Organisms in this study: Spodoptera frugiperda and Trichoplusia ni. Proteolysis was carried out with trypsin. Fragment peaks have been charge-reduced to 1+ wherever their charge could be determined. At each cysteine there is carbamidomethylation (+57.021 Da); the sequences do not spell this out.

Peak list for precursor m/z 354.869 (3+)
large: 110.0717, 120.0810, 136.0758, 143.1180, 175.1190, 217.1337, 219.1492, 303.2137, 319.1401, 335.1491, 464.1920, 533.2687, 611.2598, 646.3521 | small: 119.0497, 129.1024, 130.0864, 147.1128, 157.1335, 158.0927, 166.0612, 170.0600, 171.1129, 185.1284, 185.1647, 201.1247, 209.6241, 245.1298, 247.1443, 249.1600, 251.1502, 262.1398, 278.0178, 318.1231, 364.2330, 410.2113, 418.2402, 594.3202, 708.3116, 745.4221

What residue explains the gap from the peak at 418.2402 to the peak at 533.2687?
The interval measures 115.0285 and matches aspartate (D), residue mass 115.0269.

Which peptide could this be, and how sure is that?
1) LGFLVDDKR 95%

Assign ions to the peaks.
mz,ion
175.12,y1
303.21,y2
418.24,y3
209.62,y3²⁺
533.27,y4
745.42,y6
171.11,b2
158.09,y1-NH3
143.12,a2
120.08,imm. F

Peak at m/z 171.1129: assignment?
Ion b2 is the peak at m/z 171.1129: the first 2 residues (LG), charge 1+.

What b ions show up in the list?
b2.

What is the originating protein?
RNA helicase (LOC118275766, A0A9R0DQG3, Spodoptera frugiperda), residues 803 to 811 (shared; other genes: 1).